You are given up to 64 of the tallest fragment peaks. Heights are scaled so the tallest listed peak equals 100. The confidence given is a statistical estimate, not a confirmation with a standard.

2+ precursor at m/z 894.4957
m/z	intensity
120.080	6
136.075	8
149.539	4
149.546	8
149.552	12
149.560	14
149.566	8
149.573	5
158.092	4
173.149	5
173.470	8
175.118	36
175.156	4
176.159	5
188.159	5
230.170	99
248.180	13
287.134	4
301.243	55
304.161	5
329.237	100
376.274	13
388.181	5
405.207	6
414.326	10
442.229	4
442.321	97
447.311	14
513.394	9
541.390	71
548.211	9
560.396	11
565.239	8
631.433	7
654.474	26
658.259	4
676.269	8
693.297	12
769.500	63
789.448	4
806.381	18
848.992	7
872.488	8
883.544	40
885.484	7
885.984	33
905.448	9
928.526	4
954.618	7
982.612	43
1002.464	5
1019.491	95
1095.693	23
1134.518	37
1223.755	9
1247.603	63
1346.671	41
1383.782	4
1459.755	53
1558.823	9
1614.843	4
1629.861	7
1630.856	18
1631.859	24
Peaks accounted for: 175.118 y1, 304.161 y2, 405.207 y3, 565.239 y4, 693.297 y5, 806.381 y6, 905.448 y7, 1019.491 y8, 1134.518 y9, 1247.603 y10, 1346.671 y11, 1459.755 y12, 329.237 b1, 442.321 b2, 541.390 b3, 654.474 b4, 769.500 b5, 883.544 b6, 982.612 b7, 1095.693 b8, 1223.755 b9, 1383.782 b10, 158.092 y1-NH3, 287.134 y2-NH3, 388.181 y3-NH3, 548.211 y4-NH3, 676.269 y5-NH3, 1002.464 y8-NH3, 301.243 a1, 414.326 a2, 513.394 a3, 954.618 a7, 885.484 p-H2O 2+, 885.984 p-NH3 2+, 442.229 int. VLDN, 230.170 cleaved tag
Matches:
  [TMT6plex]-VLVLDNVIQC[Carbamidomethyl]TER (99%)
Elemental formula: C74[13C]4H135N20[15N]O24S
Theoretical neutral mass: 1786.9814 Da
Mass error: -2.6 ppm
Bonds covered: 12 of 12
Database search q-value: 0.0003
From protein: Spermidine synthase-like protein (CTHT_0062570, G0SE62)
Residues: 58-70
Taxon: Chaetomium thermophilum
Stretches of unproven order: none

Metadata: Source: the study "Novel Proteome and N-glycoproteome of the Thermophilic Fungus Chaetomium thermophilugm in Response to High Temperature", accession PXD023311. Origin (species): Thermochaetoides thermophila. The sample: strain: CGMCC 3.17990; material: mycelium; medium: CCM medium; time: 3 days growth; temperature: 30, 50 and 55 °C mixed in one TMT set; fraction: 8. Peptides were generated by digestion with trypsin. Note that the data were acquired on Q Exactive Plus with HCD fragmentation.